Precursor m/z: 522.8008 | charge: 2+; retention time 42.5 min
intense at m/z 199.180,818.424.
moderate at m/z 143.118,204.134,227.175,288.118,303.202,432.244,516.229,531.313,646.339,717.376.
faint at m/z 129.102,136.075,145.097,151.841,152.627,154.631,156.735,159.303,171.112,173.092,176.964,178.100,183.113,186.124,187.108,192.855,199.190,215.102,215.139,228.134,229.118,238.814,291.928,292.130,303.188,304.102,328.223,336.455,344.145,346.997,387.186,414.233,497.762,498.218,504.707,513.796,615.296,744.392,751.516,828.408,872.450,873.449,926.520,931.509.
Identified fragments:
| m/z | ion |
|---|---|
| 204.134 | y2 +GK |
| 303.202 | y3 +V |
| 432.244 | y4 +E |
| 531.313 | y5 +V |
| 646.339 | y6 +D |
| 717.376 | y7 +A |
| 818.424 | y8 +T |
| 931.509 | y9 +I |
| 227.175 | b2 +LI |
| 328.223 | b3 +T |
| 129.102 | y1-H2O |
| 186.124 | y2-H2O |
| 187.108 | y2-NH3 |
| 414.233 | y4-H2O |
| 199.180 | a2 |
| 513.796 | prec-H2O++ |
| 145.097 | internal-TA-CO |
| 173.092 | internal-TA |
| 215.102 | internal-DV |
| 215.139 | internal-IT |
| 229.118 | internal-VE |
| 288.118 | internal-TAD |
| 344.145 | internal-DVE |
| 387.186 | internal-TADV |
Peptide: LITADVEVGK (prob. 99%)
Mods: none
Calculated mass: 1043.5863 Da
Cleavages seen: 8 of 9
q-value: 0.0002
Protein match: Polyribonucleotide nucleotidyltransferase (pnp, A0A2K8U6C0)
Species: Candidatus Thiodictyon
Measured neutral mass: 1043.587 Da
Residues whose order the peaks leave open: G9-K10

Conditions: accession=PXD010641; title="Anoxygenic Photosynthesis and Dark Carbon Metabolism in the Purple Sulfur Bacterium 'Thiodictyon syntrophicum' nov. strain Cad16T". Sample source (organism): Candidatus Thiodictyon syntrophicum str. Cad16. Proteolytic enzyme: trypsin. Tandem mass spectra were obtained on Q Exactive by means of HCD fragmentation.